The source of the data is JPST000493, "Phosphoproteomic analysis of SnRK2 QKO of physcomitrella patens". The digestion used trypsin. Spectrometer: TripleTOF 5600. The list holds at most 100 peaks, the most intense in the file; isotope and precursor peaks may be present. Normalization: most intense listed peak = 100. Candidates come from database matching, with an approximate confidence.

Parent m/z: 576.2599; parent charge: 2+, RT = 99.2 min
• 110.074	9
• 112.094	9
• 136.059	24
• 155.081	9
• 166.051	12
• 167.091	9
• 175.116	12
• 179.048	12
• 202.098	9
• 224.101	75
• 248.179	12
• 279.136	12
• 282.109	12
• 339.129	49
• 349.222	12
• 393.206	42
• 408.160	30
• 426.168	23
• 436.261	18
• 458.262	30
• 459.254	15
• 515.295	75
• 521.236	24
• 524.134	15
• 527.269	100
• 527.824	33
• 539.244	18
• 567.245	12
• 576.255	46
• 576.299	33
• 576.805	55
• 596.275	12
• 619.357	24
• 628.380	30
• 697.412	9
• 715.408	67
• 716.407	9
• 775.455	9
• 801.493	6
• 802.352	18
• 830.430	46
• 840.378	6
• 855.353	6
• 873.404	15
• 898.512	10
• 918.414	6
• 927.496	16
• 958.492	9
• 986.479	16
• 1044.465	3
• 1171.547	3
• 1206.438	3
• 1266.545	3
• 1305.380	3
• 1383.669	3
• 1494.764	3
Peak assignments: y(1) +R 175.116; y(4) +PVS 458.262; y(5) +G 515.295; y(6) +L 628.380; y(7) +S 715.408; y(8) +D 830.430; y(9) +P 927.496; b(5) 524.134; y(7)-H2O 697.412; b(3)-H3PO4 224.101; b(4)-H3PO4 339.129; b(5)-H3PO4 426.168; b(6)-H3PO4 539.244; b(7)-H3PO4 596.275; p-H3PO4++ 527.269; p-H2O++ 567.245; p++ 576.255; int. GP 155.081; y(7) isotope 716.407
Interpretation: S[Phospho]GPDSLGPVSR
Estimated confidence: high
Mods: phosphorylation on S1
Precursor mass error: +2.8 ppm
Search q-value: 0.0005
Observed mass: 1150.505 Da
Residues the ladder does not order: S1-G2, P8-S10